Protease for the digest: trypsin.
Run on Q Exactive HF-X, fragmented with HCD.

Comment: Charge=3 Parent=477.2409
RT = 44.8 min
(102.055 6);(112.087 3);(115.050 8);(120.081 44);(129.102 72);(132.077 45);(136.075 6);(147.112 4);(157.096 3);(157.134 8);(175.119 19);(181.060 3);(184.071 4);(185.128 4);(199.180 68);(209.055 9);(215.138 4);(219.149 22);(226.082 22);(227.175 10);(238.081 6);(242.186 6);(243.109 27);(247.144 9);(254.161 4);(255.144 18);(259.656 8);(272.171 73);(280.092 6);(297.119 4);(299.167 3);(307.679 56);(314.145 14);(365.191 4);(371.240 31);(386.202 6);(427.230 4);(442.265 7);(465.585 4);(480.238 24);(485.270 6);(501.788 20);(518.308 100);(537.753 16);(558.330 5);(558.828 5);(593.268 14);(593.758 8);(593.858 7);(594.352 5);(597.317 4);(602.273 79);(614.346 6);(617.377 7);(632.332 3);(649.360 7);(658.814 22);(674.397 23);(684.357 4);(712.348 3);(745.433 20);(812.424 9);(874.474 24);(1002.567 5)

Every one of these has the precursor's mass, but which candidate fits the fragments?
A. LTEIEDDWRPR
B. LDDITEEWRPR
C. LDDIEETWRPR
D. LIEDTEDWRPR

Which one? D, LIEDTEDWRPR. How many b and y ions does each candidate match? 7 for A, 5 for B, 5 for C and 10 for D.

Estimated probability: 0.99
Marked peaks:
m/z 102.055: immonium E
m/z 112.087: immonium R-NH3
m/z 175.119: y1
m/z 199.180: a2
m/z 227.175: b2
m/z 254.161: y2-H2O
m/z 255.144: y2-NH3
m/z 272.171: y2
m/z 299.167: y4-NH3 2+
m/z 307.679: y4 2+
m/z 365.191: y5 2+
m/z 480.238: y7 2+
m/z 537.753: y8 2+
m/z 593.268: y9-H2O 2+
m/z 593.758: y9-NH3 2+
m/z 602.273: y9 2+
m/z 614.346: y4
m/z 658.814: y10 2+
m/z 712.348: y5-NH3
Probable second peptide in the scan: NQALKEAGVFVPR (3+, m/z 476.94): b2 243.109, b3 314.145, y3 371.240, b4 427.230, y4 518.308, y5 617.377, y6 674.397, y7 745.433, b8 812.424, y8 874.474, y9 1002.567